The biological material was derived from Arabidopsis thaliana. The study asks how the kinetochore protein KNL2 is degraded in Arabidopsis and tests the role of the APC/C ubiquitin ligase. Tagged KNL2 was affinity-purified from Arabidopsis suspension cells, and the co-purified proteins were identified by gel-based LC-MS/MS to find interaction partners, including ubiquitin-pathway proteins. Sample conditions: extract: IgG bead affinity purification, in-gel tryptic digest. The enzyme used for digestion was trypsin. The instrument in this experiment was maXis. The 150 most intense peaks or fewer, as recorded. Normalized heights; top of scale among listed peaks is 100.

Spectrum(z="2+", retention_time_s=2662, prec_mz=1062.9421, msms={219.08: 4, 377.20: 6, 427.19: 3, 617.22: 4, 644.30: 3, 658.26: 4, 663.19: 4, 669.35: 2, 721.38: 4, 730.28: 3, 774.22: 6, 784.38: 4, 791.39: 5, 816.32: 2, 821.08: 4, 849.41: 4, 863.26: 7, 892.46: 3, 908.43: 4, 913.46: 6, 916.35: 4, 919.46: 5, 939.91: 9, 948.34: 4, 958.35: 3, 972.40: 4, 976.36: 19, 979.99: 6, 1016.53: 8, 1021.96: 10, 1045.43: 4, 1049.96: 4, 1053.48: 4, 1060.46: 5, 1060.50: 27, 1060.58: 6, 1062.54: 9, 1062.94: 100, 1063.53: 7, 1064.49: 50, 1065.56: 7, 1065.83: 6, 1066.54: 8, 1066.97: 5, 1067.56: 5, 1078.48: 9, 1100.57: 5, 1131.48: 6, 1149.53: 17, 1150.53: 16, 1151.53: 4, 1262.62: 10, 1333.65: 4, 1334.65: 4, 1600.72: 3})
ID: MDEGDDEAIADNELTEETK
Confidence in the match: probable
Elemental formula: C84H133N21O41S; Backbone bonds with an ion: 8 of 18; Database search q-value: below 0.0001
Ion assignments: y3 (377.20); y7 (849.41); y9 (1078.48); y10 (1149.53); y11 (1262.62); y12 (1333.65); y17^2 (939.91); b6 (663.19); b8 (863.26); b9 (976.36); y9-18 (1060.46); b7-18 (774.22); b9-18 (958.35); a2 (219.08); p^2 (1062.94); y10 isotope (1150.53); y10 2nd isotope (1151.53); y12 isotope (1334.65)